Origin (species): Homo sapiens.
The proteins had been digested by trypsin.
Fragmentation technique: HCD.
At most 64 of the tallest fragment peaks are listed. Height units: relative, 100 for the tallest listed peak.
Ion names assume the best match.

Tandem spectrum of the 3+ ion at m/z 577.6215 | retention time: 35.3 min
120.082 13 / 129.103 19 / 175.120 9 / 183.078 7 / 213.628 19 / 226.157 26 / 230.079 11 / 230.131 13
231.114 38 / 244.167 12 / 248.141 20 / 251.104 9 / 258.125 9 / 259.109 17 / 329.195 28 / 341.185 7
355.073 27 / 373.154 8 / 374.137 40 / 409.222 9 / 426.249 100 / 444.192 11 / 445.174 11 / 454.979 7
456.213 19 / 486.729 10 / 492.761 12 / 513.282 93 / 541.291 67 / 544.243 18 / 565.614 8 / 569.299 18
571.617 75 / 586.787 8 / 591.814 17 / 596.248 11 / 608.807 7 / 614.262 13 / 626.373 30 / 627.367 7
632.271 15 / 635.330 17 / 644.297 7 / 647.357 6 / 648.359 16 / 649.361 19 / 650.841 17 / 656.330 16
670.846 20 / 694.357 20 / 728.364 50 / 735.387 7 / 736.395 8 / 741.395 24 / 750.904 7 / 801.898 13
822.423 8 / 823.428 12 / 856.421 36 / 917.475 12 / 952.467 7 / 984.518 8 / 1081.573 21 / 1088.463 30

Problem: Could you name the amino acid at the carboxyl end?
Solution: R, that is, arginine.

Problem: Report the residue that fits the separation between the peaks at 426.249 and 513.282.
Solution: Delta = 87.033; match: serine (S) (residue mass 87.032).

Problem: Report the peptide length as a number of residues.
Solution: It contains 16 residues.

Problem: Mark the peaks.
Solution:
* 175.120 = y1 +R
* 329.195 = y3 +PG
* 426.249 = y4 +P
* 213.628 = y4++
* 513.282 = y5 +S
* 626.373 = y6 +I
* 741.395 = y7 +D
* 856.421 = y8 +N(deam)
* 984.518 = y9 +K
* 492.761 = y9++
* 1081.573 = y10 +P
* 541.291 = y10++
* 591.814 = y11++ +T
* 635.330 = y12++ +S
* 670.846 = y13++ +A
* 728.364 = y14++ +D
* 801.898 = y15++ +F
* 409.222 = y4-NH3
* 258.125 = b2-H2O
* 259.109 = b2-NH3
* 373.154 = b3-H2O
* 374.137 = b3-NH3
* 444.192 = b4-H2O
* 445.174 = b4-NH3
* 632.271 = b6-H2O
* 486.729 = b9-H2O++
* 1088.463 = b10-NH3
* 544.243 = b10-H2O++
* 644.297 = b12-H2O++
* 248.141 = a2
* 571.617 = parent-H2O+++
* 226.157 = internal PK
* 341.185 = internal PKN(deam)
* 456.213 = internal PKN(deam)D
* 569.299 = internal PKN(deam)DI
* 656.330 = internal PKN(deam)DIS
* 120.082 = imm(F)

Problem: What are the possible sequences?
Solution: QFDASTPKN(deam)DISPPGR - very strong, 99%

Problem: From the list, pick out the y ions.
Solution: y1, y3, y4, y5, y6, y7, y8, y9, y10, y11, y12, y13, y14 and y15.